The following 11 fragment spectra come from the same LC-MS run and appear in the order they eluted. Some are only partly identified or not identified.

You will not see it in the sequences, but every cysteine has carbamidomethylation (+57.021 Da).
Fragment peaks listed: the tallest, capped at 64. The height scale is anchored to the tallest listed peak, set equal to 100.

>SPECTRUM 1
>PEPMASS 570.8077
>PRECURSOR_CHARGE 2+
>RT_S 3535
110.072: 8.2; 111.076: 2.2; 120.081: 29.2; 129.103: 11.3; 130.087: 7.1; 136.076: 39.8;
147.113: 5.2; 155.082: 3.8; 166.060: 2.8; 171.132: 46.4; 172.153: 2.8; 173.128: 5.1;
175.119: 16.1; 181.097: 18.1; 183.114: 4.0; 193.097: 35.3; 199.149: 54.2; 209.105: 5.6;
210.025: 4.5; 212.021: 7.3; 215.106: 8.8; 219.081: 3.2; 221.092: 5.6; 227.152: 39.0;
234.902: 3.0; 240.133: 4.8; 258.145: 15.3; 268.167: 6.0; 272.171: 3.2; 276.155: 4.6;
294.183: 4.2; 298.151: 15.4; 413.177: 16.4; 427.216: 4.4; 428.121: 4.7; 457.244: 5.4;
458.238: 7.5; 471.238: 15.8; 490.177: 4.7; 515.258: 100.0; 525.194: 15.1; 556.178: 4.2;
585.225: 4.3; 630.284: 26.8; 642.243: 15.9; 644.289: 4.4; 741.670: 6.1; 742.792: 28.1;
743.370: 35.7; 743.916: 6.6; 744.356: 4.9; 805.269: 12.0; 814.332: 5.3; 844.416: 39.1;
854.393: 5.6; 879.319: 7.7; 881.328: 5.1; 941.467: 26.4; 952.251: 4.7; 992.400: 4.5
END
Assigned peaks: y1 at 175.119, internal-PTLD at 427.216, y4 at 458.238, y9(2+) at 471.238, y5 at 515.258, y6 at 630.284, y7 at 743.370, y8 at 844.416, y9 at 941.467
Suggested sequence: VVPTLDGPGER at M+1
Match confidence: near certain, 99%
Calculated mass: 1138.5982 Da
Explained intensity: 32%

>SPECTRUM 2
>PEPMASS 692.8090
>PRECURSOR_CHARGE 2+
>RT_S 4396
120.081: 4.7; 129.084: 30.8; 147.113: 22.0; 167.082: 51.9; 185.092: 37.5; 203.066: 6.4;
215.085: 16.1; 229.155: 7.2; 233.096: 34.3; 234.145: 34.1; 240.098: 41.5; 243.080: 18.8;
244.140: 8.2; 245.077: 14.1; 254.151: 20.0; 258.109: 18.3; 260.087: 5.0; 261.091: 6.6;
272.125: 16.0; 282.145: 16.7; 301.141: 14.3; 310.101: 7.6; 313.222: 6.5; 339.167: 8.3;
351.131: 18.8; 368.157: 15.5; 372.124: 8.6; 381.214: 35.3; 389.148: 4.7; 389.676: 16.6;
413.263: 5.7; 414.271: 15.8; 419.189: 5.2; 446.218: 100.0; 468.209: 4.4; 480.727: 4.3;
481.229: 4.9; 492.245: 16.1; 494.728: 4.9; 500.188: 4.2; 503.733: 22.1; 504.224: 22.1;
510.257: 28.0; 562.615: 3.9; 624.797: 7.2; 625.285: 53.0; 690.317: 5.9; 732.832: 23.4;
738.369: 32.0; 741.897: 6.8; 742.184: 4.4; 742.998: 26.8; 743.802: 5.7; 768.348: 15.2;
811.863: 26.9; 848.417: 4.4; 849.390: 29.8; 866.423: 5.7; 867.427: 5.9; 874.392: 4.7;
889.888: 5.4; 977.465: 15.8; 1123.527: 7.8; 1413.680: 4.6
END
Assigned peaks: imm. F at 120.081, y1 at 147.113, a2 at 233.096, y2 at 234.145, b2-H2O at 243.080, b2 at 261.091, b3-H2O at 372.124, y3 at 381.214, internal-MEQ at 389.148, y4-H2O at 492.245, y4 at 510.257, y5 at 625.285, y6 at 738.369, y7-H2O at 848.417, y7-NH3 at 849.390, y7 at 866.423, y7 13C at 867.427, y8-NH3 at 977.465, y9 at 1123.527
Suggested sequence: EMEQQLDEFSK at M+1
Match confidence: near certain, 99%
Calculated mass: 1382.6024 Da
Explained intensity: 34%

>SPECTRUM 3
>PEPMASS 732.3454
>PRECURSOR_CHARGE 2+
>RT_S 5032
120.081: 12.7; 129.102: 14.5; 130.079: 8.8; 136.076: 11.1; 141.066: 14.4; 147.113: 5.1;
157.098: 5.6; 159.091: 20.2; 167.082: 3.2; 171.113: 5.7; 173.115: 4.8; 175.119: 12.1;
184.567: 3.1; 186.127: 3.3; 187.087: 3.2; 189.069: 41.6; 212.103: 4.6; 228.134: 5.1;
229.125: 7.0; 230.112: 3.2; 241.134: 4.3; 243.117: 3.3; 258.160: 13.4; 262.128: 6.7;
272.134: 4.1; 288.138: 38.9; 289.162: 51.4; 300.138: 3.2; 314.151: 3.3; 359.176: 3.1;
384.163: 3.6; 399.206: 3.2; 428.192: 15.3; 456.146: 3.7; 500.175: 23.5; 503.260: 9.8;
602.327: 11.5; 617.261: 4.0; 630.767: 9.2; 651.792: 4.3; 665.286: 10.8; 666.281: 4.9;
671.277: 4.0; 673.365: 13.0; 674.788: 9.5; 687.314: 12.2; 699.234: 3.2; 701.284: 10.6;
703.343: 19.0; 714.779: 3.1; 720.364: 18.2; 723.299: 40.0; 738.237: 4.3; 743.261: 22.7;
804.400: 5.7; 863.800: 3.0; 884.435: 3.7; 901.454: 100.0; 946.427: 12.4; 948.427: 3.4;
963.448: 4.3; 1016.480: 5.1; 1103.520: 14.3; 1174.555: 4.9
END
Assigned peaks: internal-GV-CO at 129.102, internal-GV at 157.098, internal-VA at 171.113, y1 at 175.119, b2 at 189.069, internal-GVA at 228.134, y2-NH3 at 272.134, b3 at 288.138, y2 at 289.162, internal-PMA at 300.138, b4 at 359.176, internal-PMAV at 399.206, b5-H2O at 428.192, y4 at 503.260, y5 at 602.327, y6 at 673.365, y7 at 804.400, y8-NH3 at 884.435, y8 at 901.454, y9 at 1016.480, y10 at 1103.520, y11 at 1174.555
Suggested sequence: MGVASDPMAVVDNR at M+2
Match confidence: near certain, 99%
Calculated mass: 1460.6752 Da
Explained intensity: 50%
Protein: Versicolorin B synthase (CB0940_01588, A0A2G5I9E9)

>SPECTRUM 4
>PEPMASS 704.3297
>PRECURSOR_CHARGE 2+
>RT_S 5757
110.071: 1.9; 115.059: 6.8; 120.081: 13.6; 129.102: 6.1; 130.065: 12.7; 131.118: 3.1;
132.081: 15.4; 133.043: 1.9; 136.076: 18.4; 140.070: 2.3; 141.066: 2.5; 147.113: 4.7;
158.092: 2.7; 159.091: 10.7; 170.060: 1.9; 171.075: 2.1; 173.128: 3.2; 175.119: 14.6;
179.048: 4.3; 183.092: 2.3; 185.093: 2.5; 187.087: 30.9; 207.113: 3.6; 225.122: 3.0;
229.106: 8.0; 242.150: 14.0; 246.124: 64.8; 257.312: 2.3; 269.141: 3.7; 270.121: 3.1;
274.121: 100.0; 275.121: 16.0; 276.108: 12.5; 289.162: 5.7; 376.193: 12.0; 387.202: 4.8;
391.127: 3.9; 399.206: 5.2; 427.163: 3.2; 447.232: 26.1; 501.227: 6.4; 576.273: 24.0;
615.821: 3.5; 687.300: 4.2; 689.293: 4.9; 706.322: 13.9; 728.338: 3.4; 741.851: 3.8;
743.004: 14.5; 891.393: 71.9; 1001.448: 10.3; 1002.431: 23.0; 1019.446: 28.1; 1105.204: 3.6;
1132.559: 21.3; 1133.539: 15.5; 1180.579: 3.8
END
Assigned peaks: y1-NH3 at 158.092, imm. W at 159.091, y1 at 175.119, internal-LQ at 242.150, a2 at 246.124, b2 at 274.121, y3 at 289.162, y4 at 376.193, b3 at 387.202, y5 at 447.232, y9-H2O(2+) at 501.227, y6 at 576.273, y7-H2O at 687.300, y8 at 891.393, y9-H2O at 1001.448, y9-NH3 at 1002.431, y9 at 1019.446
Suggested sequence: SWLQWEEASGGR at M+2
Match confidence: near certain, 99%
Calculated mass: 1404.6422 Da
Explained intensity: 59%

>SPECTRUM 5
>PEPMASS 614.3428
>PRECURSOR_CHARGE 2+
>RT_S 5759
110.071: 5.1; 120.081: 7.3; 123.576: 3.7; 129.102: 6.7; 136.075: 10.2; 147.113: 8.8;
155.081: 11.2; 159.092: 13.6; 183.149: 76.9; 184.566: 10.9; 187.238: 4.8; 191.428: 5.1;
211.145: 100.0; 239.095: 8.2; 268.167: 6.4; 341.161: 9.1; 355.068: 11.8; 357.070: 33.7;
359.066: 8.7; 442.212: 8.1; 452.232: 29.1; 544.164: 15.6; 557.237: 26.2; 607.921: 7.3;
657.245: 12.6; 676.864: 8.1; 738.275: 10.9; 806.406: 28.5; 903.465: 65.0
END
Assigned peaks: y1-H2O at 129.102, y1 at 147.113, internal-PG at 155.081, imm. W at 159.092, a2 at 183.149, b2 at 211.145, internal-IPG at 268.167, internal-PGW at 341.161, internal-PGWT at 442.212, y8(2+) at 452.232, internal-PGWTD at 557.237, y7 at 806.406, y8 at 903.465
Suggested sequence: LPIPGWTDTVK at M+1
Match confidence: likely, 80%

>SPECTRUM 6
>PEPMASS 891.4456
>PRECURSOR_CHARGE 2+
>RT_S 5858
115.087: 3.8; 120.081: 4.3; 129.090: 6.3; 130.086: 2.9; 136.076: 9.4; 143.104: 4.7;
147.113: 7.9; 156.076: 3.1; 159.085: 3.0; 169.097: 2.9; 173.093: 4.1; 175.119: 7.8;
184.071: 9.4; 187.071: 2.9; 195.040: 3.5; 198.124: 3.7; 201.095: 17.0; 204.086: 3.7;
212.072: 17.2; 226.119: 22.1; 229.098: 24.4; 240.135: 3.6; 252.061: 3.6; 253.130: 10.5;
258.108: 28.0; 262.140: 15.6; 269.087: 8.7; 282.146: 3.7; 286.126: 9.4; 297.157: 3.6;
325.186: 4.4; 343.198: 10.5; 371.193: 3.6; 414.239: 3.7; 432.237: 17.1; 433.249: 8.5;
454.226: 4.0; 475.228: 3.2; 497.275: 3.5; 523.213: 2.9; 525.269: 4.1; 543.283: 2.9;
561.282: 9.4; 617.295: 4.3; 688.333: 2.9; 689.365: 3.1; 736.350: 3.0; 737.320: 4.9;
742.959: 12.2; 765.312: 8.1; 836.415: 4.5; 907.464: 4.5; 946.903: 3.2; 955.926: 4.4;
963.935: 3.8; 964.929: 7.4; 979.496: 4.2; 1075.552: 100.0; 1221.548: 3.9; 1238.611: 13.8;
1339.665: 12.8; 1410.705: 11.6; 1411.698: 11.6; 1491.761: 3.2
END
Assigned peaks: imm. F at 120.081, imm. Y at 136.076, a2 at 173.093, y1 at 175.119, internal-PAA at 240.135, b3 at 258.108, a4 at 343.198, b4 at 371.193, y4 at 475.228, b6-H2O at 525.269, b6 at 543.283, b7-H2O at 688.333, y6 at 689.365, y7 at 836.415, y8 at 907.464, y10 at 1075.552, y11 at 1238.611, y12 at 1339.665, y13 at 1410.705, y13 13C at 1411.698
Suggested sequence: AEGLATYPAAFTINGER at M+1
Match confidence: near certain, 99%
Calculated mass: 1779.8792 Da
Explained intensity: 44%

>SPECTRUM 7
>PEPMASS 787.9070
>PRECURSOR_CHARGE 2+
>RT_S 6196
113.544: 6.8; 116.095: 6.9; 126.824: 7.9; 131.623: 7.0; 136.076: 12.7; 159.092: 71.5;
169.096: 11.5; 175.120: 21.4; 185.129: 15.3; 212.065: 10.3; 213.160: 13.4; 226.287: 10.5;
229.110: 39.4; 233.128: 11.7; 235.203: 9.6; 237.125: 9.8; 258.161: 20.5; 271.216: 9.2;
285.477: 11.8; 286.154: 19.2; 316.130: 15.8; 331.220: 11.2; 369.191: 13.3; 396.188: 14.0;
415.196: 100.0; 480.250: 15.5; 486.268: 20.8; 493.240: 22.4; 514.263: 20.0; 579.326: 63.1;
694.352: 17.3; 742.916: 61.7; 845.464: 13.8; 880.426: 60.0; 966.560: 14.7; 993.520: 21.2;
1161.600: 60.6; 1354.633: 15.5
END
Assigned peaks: imm. Y at 136.076, imm. W at 159.092, internal-PA at 169.096, y1 at 175.120, b2 at 185.129, b4-NH3 at 396.188, internal-LWD at 415.196, y4 at 480.250, b5-NH3 at 493.240, internal-LWDV at 514.263, y5 at 579.326, y6 at 694.352, y7 at 880.426, y8 at 993.520, y10 at 1161.600
Suggested sequence: LANNPALWDVAAYR at M+1
Match confidence: very likely, 95%
Calculated mass: 1572.8049 Da
Explained intensity: 59%

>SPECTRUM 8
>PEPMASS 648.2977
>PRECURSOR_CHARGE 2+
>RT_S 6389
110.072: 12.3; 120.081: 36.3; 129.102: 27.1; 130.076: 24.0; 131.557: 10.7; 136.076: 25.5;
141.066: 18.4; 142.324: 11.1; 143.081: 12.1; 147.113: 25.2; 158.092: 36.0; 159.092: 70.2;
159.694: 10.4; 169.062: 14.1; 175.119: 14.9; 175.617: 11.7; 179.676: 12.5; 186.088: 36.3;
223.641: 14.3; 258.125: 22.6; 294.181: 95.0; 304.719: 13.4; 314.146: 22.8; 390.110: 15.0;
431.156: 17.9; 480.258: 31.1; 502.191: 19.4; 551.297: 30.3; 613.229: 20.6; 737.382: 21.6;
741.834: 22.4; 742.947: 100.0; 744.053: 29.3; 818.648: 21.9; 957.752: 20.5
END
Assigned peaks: imm. F at 120.081, y1-H2O at 129.102, y1 at 147.113, a2 at 158.092, imm. W at 159.092, b2-NH3 at 169.062, b2 at 186.088, internal-WA at 258.125, y2 at 294.181, b3 at 314.146, internal-DEW at 431.156, y3 at 480.258, internal-DEWA at 502.191, y4 at 551.297, y5 at 737.382
Suggested sequence: NAQDEWAWFK at M+1
Match confidence: near certain, 99%
Calculated mass: 1293.5778 Da
Explained intensity: 55%

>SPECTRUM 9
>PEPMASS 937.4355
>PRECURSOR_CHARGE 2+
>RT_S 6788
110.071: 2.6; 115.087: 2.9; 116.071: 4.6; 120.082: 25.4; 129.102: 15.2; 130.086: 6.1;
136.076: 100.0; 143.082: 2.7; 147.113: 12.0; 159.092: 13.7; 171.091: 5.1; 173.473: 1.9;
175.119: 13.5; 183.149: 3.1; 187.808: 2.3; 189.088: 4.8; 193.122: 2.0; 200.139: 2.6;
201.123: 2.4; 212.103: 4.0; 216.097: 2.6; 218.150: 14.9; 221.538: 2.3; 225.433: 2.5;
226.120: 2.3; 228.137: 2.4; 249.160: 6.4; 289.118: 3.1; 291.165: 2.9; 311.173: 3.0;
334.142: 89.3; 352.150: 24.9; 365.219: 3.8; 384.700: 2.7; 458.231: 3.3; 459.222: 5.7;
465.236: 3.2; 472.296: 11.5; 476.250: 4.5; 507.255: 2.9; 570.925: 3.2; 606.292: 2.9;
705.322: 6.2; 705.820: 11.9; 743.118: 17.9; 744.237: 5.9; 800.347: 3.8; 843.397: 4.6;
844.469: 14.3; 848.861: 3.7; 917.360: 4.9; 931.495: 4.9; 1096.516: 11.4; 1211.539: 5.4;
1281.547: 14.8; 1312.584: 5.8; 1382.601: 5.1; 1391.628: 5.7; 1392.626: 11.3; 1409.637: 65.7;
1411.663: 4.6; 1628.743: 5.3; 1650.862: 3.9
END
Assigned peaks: imm. F at 120.082, y1-H2O at 129.102, y1-NH3 at 130.086, imm. Y at 136.076, y1 at 147.113, b2 at 189.088, y2-H2O at 200.139, y2-NH3 at 201.123, y2 at 218.150, b3-H2O at 334.142, b3 at 352.150, y3 at 365.219, b4 at 465.236, y4-NH3 at 476.250, y12(2+) at 705.322, y14(2+) at 843.397, y9 at 1096.516, y10 at 1211.539, y11 at 1312.584, y12-H2O at 1391.628, y12 at 1409.637
Suggested sequence: STYLPTDFTGFEQFAK + a sodium ion in place of a proton (+21.982 Da) (site open)
Match confidence: very likely, 90%

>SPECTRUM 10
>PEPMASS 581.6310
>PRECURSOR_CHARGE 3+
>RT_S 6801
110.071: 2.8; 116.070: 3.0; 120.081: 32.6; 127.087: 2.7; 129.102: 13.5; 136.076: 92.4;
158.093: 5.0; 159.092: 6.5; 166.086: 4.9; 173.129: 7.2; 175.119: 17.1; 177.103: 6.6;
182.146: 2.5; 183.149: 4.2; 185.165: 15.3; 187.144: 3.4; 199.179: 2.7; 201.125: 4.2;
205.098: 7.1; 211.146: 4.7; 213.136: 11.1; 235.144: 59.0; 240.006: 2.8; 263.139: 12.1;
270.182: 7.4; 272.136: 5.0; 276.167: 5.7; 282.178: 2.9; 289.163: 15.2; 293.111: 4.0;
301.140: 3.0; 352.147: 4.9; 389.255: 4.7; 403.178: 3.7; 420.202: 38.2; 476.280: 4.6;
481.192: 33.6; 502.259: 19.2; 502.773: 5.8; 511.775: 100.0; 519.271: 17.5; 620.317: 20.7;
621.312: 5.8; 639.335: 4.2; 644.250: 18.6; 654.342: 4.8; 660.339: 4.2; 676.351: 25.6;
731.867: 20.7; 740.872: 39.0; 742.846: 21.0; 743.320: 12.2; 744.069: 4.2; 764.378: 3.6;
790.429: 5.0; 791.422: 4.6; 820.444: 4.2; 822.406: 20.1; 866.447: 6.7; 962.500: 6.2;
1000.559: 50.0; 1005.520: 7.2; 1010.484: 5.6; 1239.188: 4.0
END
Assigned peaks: imm. Y at 136.076, y1-NH3 at 158.093, internal-TV-CO at 173.129, y1 at 175.119, internal-PL-CO at 183.149, internal-TV at 201.125, internal-PL at 211.146, a2 at 235.144, b2 at 263.139, y3-NH3 at 272.136, y3 at 289.163, internal-YE at 293.111, internal-TLD(+21.98) at 352.147, y4-NH3 at 403.178, y4 at 420.202, internal-ETLD(+21.98) at 481.192, y5 at 519.271, y6 at 620.317, y13(2+) at 676.351, y14-H2O(2+) at 731.867, y14(2+) at 740.872, b6 at 743.320, y8 at 790.429, y15(2+) at 822.406, y10 at 1000.559, b9 at 1010.484
Suggested sequence: VYETLDPLGLTVMGGR plus a sodium ion in place of a proton (+21.982 Da), site not determined
Match confidence: very likely, 90%
Protein: Bifunctional solanapyrone synthase (CB0940_04392, A0A2G5HJ50)

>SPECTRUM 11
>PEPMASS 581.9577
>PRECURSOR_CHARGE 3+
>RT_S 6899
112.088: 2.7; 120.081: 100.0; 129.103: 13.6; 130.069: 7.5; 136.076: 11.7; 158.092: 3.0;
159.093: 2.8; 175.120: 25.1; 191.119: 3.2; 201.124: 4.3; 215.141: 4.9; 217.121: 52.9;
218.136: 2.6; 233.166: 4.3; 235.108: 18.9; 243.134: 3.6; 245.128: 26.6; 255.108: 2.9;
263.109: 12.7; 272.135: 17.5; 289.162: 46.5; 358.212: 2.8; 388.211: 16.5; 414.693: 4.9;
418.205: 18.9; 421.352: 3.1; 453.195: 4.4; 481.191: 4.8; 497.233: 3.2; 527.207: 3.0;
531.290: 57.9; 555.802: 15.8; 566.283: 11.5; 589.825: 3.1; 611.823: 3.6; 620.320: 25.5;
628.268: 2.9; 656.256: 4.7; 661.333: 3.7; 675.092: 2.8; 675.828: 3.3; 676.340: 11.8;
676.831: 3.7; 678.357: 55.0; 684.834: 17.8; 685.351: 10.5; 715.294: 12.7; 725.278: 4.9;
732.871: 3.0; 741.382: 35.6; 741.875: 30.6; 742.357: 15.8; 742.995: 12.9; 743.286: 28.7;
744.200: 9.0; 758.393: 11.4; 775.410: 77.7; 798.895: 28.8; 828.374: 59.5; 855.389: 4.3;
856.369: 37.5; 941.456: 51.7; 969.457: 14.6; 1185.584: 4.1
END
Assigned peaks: imm. R-NH3 at 112.088, imm. F at 120.081, y1-NH3 at 158.092, y1 at 175.120, internal-SL at 201.124, internal-LE-CO at 215.141, a2 at 235.108, internal-LE at 243.134, internal-PF at 245.128, y2-NH3 at 272.135, y2 at 289.162, internal-LPF at 358.212, y6(2+) at 388.211, y3 at 418.205, internal-LEE(+21.98)S at 481.191, y4 at 531.290, y10(2+) at 620.320, b5 at 656.256, y5-NH3 at 661.333, y5 at 678.357, a6 at 715.294, b6-H2O at 725.278, y12-NH3(2+) at 732.871, y12(2+) at 741.382, b6 at 743.286, y6 at 775.410, y13(2+) at 798.895, a7 at 828.374, b7 at 856.369, a8 at 941.456, b8 at 969.457
Suggested sequence: FDLEESLLPFLENR and a sodium ion in place of a proton (+21.982 Da), position not fixed by the fragments
Match confidence: very likely, 90%

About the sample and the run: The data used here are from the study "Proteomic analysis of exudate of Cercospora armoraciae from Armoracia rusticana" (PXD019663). Sample source (organism): Cercospora armoraciae. Exudate collected after 20 days on PDA; cold acetone precipitation, urea/SDS solubilisation, DTT/iodoacetamide, filter-aided trypsin digestion; nano-LC C18 120 min gradient on Q Exactive, data-dependent HCD MS/MS, label-free. Conditions of this sample: material: hyphal exudate droplets; medium: potato dextrose agar; time: 20 days growth. Cleavage enzyme: trypsin. Data were collected on Orbitrap Fusion Lumos.